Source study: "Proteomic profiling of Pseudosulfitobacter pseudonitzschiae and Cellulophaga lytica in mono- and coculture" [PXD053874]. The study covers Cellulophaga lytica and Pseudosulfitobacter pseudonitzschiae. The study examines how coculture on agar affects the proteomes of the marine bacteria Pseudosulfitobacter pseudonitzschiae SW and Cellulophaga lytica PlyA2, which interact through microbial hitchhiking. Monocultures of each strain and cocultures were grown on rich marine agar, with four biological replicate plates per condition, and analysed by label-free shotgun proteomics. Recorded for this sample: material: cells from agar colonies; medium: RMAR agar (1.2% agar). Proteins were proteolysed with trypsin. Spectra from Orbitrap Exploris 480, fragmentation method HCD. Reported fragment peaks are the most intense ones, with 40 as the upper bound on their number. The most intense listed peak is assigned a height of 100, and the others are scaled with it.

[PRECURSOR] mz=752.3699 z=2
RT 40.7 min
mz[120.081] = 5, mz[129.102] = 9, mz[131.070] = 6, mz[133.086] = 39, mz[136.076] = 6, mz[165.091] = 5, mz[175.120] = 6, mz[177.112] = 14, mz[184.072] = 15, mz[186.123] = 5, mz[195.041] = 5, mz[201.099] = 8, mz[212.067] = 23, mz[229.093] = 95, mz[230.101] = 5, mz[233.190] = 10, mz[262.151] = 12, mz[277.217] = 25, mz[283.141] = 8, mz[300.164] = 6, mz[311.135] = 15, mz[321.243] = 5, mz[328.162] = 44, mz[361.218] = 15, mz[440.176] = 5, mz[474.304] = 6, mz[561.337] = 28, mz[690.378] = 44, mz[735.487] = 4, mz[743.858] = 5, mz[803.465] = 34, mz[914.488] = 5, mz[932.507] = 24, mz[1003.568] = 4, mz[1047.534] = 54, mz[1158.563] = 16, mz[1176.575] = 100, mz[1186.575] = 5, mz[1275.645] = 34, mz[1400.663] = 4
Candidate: NNVEDEIESIVSR
Certainty: very strong
Other contenders: nothing close
Mods: none; Chemical formula: C61H102N18O26; Monoisotopic mass: 1502.7213 Da; Matched intensity: 76%; Backbone bonds with an ion: 11 of 12; Protein: non-specific protein-tyrosine kinase (Celly_2644, F0R9W6); Protein positions: 77-89; Measured neutral mass: 1502.725 Da
Identified fragments:
mz[120.081] = 5 <?>, mz[129.102] = 9 <?>, mz[131.070] = 6 <?>, mz[133.086] = 39 <?>, mz[136.076] = 6 <?>, mz[165.091] = 5 <?>, mz[175.120] = 6 <y1>, mz[177.112] = 14 <?>, mz[184.072] = 15 <?>, mz[186.123] = 5 <?>, mz[195.041] = 5 <?>, mz[201.099] = 8 <a2>, mz[212.067] = 23 <b2-NH3>, mz[229.093] = 95 <b2>, mz[230.101] = 5 <?>, mz[233.190] = 10 <?>, mz[262.151] = 12 <y2>, mz[277.217] = 25 <?>, mz[283.141] = 8 <?>, mz[300.164] = 6 <a3>, mz[311.135] = 15 <b3-NH3>, mz[321.243] = 5 <?>, mz[328.162] = 44 <b3>, mz[361.218] = 15 <y3>, mz[440.176] = 5 <b4-NH3>, mz[474.304] = 6 <y4>, mz[561.337] = 28 <y5>, mz[690.378] = 44 <y6>, mz[735.487] = 4 <?>, mz[743.858] = 5 <precursor-NH3²⁺>, mz[803.465] = 34 <y7>, mz[914.488] = 5 <y8-H2O>, mz[932.507] = 24 <y8>, mz[1003.568] = 4 <?>, mz[1047.534] = 54 <y9>, mz[1158.563] = 16 <y10-H2O>, mz[1176.575] = 100 <y10>, mz[1186.575] = 5 <?>, mz[1275.645] = 34 <y11>, mz[1400.663] = 4 <?>